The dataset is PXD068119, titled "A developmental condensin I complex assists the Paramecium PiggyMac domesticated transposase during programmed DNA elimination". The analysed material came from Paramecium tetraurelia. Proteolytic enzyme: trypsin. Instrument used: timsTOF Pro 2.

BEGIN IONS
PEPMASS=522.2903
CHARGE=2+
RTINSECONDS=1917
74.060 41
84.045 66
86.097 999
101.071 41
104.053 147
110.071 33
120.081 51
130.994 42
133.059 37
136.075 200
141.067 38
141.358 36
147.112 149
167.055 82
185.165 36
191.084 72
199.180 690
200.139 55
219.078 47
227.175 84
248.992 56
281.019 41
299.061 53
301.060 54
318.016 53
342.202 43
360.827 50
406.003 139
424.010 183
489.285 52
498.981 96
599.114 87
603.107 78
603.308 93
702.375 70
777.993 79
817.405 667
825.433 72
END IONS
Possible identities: {"LIDVDQNVK": "very likely, 90%"}
Modifications: none | Chemical formula: C45H78N12O16 | Theoretical neutral mass: 1042.5659 Da | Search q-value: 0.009 | Neutral mass: 1042.566 Da
Matched peaks:
84.05 → Q-NH3 immonium
86.10 → L/I immonium
101.07 → Q immonium
147.11 → y1
199.18 → a2
227.18 → b2
342.20 → b3
603.31 → y5
702.38 → y6
817.41 → y7